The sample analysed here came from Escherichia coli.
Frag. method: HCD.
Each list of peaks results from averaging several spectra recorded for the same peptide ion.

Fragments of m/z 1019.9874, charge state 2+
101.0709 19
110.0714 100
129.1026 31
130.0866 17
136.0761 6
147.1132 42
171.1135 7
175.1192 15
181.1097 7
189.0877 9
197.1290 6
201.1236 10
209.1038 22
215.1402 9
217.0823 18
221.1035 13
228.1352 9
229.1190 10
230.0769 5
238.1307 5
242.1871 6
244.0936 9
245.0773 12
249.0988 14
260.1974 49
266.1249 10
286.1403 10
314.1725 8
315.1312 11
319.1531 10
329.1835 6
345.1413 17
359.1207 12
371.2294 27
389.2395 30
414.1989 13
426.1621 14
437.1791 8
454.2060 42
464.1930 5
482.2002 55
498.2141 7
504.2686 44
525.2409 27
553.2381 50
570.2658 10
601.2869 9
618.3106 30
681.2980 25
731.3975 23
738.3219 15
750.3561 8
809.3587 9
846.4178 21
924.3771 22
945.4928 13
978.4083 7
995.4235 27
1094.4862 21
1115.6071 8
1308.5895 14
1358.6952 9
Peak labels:
- imm. Q, 101.0709
- imm. H, 110.0714
- y1-18, 129.1026
- y1-17, 130.0866
- y1, 147.1132
- internal AV, 171.1135
- internal HA-28, 181.1097
- a2, 189.0877
- internal DL-28, 201.1236
- internal HA, 209.1038
- b2, 217.0823
- internal LN, 228.1352
- internal DL, 229.1190
- internal NN[+0.9840], 230.0769
- internal QH-28, 238.1307
- y2-18, 242.1871
- internal GAD, 244.0936
- internal N[+0.9840]E, 245.0773
- y2, 260.1974
- internal QH, 266.1249
- internal DAV, 286.1403
- internal VVD, 314.1725
- internal GADA, 315.1312
- b3, 345.1413
- internal NN[+0.9840]E, 359.1207
- y3-18, 371.2294
- y3, 389.2395
- a4, 454.2060
- b4-18, 464.1930
- b4, 482.2002
- b10^2+, 498.2141
- y4, 504.2686
- a5, 525.2409
- b5, 553.2381
- y5-17, 601.2869
- y5, 618.3106
- b6, 681.2980
- y6, 731.3975
- b7, 738.3219
- b8, 809.3587
- y7, 846.4178
- b9, 924.3771
- y8, 945.4928
- b10, 995.4235
- b11, 1094.4862
- y10, 1115.6071
- b13, 1308.5895
- y13, 1358.6952
Call: SEQHAQGADAVVDLNN[+0.9840]ELK
Assignment confidence: 98%
Not ruled out: none
Formula: C84H135N25O34
Monoisotopic mass: 2037.9603 Da
Matched intensity: 88%
Source protein: Lysine--tRNA ligase (lysS, P0A8N3)
Protein positions: 2-20